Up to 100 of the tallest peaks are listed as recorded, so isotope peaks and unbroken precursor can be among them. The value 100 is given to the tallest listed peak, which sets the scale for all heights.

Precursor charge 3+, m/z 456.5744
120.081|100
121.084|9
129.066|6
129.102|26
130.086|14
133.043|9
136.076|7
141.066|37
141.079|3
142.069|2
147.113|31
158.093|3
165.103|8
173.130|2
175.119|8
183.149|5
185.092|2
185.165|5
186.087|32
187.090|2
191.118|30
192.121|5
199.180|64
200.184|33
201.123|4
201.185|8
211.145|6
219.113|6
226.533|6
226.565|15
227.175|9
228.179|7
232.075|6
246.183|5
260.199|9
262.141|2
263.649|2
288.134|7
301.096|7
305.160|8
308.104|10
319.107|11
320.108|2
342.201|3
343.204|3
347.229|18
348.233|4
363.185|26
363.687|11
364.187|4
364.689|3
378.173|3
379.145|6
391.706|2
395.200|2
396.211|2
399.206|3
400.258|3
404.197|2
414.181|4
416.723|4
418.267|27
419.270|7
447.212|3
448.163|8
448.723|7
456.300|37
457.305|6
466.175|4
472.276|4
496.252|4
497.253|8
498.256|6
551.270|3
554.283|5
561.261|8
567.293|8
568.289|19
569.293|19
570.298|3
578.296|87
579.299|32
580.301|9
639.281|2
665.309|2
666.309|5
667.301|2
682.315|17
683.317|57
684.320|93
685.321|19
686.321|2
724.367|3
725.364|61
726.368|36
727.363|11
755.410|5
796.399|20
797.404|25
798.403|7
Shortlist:
1. M[Oxidation]RIHINDPLDK (strong, 95%)
Modified residues: oxidation on M1; Formula: C58H98N18O18S; Protein: Phosphoglycerate dehydrogenase-like oxidoreductase (Ferpe_0341, H9UAD9); Taxon: Fervidobacterium pennivorans; Observed mass: 1366.701 Da; Order not shown by the fragments: M1-H4, I5-D7
Assigned peaks: 684.320 -> y6-NH3, 147.113 -> y1, 129.102 -> y1-H2O, 797.404 -> y7-NH3, 685.321 -> y6-NH3 iso1, 569.293 -> y5-H2O, 130.086 -> y1-NH3, 497.253 -> b8²⁺, 798.403 -> y7-NH3 iso1, 448.723 -> b7²⁺, 554.283 -> b4, 472.276 -> y4, 399.206 -> y7-NH3²⁺, 570.298 -> y5-H2O iso1, 686.321 -> y6-NH3 iso2, 262.141 -> y2

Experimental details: The sample was prepared from Fervidobacterium pennivorans DSM 9078. Cleavage enzyme: trypsin. What were the spectra measured on? Orbitrap Exploris 480.